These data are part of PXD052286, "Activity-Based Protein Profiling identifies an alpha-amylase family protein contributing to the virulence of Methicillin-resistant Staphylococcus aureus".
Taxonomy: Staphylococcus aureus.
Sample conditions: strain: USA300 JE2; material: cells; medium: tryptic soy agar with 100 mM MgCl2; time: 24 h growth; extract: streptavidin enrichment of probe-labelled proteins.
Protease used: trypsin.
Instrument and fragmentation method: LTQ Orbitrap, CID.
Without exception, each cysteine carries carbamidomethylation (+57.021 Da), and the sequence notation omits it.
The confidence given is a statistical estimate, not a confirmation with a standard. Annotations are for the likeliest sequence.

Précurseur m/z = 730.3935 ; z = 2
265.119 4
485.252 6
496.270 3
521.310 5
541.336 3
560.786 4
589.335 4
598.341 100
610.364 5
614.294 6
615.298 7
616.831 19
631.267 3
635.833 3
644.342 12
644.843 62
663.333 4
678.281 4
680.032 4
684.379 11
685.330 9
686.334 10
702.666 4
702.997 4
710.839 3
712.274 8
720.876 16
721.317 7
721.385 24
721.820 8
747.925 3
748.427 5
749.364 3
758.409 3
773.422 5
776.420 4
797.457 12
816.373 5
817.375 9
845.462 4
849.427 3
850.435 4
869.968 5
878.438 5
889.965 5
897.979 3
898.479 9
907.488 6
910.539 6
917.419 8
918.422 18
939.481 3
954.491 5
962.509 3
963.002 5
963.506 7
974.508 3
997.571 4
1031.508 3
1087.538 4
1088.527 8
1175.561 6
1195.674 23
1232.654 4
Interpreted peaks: 521.310 -> y4, 797.457 -> y6, 910.539 -> y7, 997.571 -> y8, 1195.674 -> y10, 598.341 -> y10++, 265.119 -> b2, 663.333 -> b6, 776.420 -> b7, 939.481 -> b8, 589.335 -> y10-H2O++, 758.409 -> b7-H2O, 748.427 -> a7, 721.385 -> p-H2O++
Interpretation: YTPTSILYFNLK [99%]
Modifications: none; Elemental formula: C71H106N14O19; Precursor mass error: -2.3 ppm; Matched intensity: 35%; Cleavages seen: 6 of 11; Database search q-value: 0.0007; Precursor neutral mass: 1458.772 Da; Residues the ladder does not order: Y1-T2, P3-T4, F9-K12